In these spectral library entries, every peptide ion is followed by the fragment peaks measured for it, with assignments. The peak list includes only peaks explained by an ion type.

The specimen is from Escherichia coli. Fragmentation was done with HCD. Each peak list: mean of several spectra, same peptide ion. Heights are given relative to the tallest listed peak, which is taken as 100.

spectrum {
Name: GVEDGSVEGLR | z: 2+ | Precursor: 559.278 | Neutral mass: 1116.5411
#ProductMz;height;ion
129.101;100;a2
129.113;8;Imm-R
157.095;32;b2
175.117;13;y1
345.221;35;y3
474.262;43;y4
573.329;26;y5
660.360;17;y6
717.381;58;y7
832.406;69;y8
961.446;74;y9
}
Conf.: 0.99